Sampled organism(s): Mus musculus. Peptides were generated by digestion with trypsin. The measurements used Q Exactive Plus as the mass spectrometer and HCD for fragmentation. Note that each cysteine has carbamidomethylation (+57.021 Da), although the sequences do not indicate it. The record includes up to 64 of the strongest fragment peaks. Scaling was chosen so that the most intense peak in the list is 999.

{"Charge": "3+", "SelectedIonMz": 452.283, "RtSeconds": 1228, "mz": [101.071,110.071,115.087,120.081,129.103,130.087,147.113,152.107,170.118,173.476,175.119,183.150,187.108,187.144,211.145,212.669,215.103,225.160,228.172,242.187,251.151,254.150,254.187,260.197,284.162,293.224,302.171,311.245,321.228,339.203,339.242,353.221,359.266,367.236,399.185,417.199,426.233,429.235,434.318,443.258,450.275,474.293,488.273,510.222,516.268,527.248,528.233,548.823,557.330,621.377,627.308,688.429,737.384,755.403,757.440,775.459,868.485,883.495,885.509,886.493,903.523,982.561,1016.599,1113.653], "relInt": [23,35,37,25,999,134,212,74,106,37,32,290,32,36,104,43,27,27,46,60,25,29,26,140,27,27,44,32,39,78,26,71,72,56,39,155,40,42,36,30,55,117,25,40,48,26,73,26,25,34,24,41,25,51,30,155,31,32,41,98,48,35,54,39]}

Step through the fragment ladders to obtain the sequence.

The neutral mass is 1353.827 Da for the 3+ precursor at m/z 452.283.

For the y series, read from the C-terminus and start from water plus a proton (19.018):
y1 147.113: +128.095 = K
y2 260.197: +113.084 = L/I
y3 359.266: +99.069 = V
y4 474.293: +115.027 = D
y 688.429: +214.136 = possibly L/I + T
y 775.459: +87.030 = S
y 903.523: +128.064 = Q
y 1016.599: +113.076 = L/I
y 1113.653: +97.054 = P
Going from the last y ion to the whole peptide (MH+): 241.18 = possibly K + L/I

Stepping through the b ions from the N-terminus, beginning from a proton (1.007):
b2 242.187: +241.180 = possibly K + L/I
b3 339.242: +97.055 = P

These steps get as far as <241.180>PLQS<214.136>DVLK, leaving the gaps open. Mass does not tell L from I, so L stands for either.

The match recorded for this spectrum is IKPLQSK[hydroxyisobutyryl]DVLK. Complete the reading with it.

IK weighs 241.179, for the gap of 241.180.
K[hydroxyisobutyryl] weighs 214.132, for the gap of 214.136.
Its calculated mass is 1353.823 Da, and the precursor gives 1353.827.

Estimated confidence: 90%
Assignments: 101.071 (imm Q); 129.103 (y1-H2O); 130.087 (y1-NH3); 147.113 (y1); 225.160 (b2-NH3); 242.187 (b2); 260.197 (y2); 311.245 (a3); 321.228 (b3-H2O); 339.203 (internal PLQ); 339.242 (b3); 359.266 (y3); 417.199 (internal SK[hydroxyisobutyryl]D); 426.233 (internal PLQS); 429.235 (internal K[hydroxyisobutyryl]DV); 434.318 (b4-H2O); 443.258 (y7-H2O^2+); 474.293 (y4); 516.268 (internal SK[hydroxyisobutyryl]DV); 548.823 (y9-NH3^2+); 557.330 (y9^2+); 621.377 (y10^2+); 688.429 (y5); 757.440 (y6-H2O); 775.459 (y6); 885.509 (y7-H2O); 886.493 (y7-NH3); 903.523 (y7); 1016.599 (y8); 1113.653 (y9)